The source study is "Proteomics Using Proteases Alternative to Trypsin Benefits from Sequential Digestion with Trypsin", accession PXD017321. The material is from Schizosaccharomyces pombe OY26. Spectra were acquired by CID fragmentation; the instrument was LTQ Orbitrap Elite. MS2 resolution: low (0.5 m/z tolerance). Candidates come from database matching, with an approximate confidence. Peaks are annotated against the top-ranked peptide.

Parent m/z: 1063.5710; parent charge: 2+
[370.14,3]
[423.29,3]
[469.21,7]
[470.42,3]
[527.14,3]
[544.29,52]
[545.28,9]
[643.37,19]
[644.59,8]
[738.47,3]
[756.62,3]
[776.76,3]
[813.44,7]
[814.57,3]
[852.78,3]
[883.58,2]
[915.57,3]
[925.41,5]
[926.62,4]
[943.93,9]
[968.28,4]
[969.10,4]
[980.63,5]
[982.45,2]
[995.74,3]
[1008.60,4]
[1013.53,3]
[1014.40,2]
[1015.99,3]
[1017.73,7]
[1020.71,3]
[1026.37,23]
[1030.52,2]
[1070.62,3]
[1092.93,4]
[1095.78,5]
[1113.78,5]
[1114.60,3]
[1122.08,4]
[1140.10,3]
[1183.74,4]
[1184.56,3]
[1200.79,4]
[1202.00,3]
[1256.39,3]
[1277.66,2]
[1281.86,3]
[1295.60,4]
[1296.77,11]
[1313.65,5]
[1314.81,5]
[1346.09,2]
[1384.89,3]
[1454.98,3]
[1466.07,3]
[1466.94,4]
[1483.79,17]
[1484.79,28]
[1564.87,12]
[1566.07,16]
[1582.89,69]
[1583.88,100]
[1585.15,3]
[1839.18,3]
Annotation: y(7) (643.37); y(9) +GL (813.44); y(11) +SL (1013.53); y(12) +G (1070.62); y(13) +I (1183.74); y(14) +L (1296.77); y(16) +AS (1454.98); y(18) +GA (1582.89); b(14) (1313.65); b(16) +GL (1483.79); y(8)-H2O (738.47); b(10)-H2O (925.41); a(10) (915.57); y(6) or b(5) (544.29); b(17)-H2O or y(18)-H2O (1564.87); y(9) iso1 (814.57); y(11) iso1 (1014.40); y(13) iso1 (1184.56); b(14) iso1 (1314.81)
Proposed sequence: DILSDGAASLIGSLGLVPSANVG
ID confidence: 0.99
PTMs: none
Chemical formula: C92H156N24O33
Calculated monoisotopic mass: 2125.1267 Da
Matched intensity: 41%
Cleavages seen: 8 of 22
Species: Schizosaccharomyces pombe
Residues the ladder does not order: D1-D5, G6-A7, A8-S9, S13-L14, G15-L16, V17-G23